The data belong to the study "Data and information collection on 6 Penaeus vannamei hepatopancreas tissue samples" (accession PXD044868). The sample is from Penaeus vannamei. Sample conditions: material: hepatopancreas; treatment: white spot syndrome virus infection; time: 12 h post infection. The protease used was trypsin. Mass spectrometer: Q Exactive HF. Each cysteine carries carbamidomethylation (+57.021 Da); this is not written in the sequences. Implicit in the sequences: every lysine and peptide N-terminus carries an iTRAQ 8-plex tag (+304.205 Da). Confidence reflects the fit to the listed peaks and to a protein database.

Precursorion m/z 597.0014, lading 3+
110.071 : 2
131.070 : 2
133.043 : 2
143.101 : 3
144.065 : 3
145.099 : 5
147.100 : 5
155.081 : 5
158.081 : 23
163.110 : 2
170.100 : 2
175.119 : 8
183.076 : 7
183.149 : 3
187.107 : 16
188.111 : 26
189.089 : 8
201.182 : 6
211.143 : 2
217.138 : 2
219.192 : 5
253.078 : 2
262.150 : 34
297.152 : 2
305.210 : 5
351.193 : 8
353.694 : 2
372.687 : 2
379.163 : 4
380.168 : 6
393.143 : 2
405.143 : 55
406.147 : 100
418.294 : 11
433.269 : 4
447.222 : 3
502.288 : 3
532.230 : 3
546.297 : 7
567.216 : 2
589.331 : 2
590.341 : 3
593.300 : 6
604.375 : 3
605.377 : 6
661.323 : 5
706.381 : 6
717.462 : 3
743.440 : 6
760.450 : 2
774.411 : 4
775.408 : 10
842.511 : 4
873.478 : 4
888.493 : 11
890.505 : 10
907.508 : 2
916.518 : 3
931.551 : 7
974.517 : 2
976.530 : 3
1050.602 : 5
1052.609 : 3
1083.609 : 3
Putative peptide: QCLPIVLDVGTNR
Certainty: 90%
Mods: only the fixed ones
Theoretical neutral mass: 1787.9871 Da
Precursor error: -2.6 ppm
Explained intensity: 12%
Bonds covered: 8 of 12
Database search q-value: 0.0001
From protein: Malic enzyme (C7M84_009761, A0A423T5V2)
Protein positions: 242-254
Taxon: Penaeus vannamei
Measured neutral mass: 1787.982 Da
Cleavage: one end was not made by the enzyme
Peak assignments: [(175.12, "y1"), (546.30, "y5"), (593.30, "b2"), (706.38, "b3"), (661.32, "y6"), (305.21, "tag ion"), (433.27, "b1"), (774.41, "y7"), (873.48, "y8"), (590.34, "y11-17^2"), (1083.61, "y10"), (916.52, "b5"), (133.04, "imm(C(cam))")]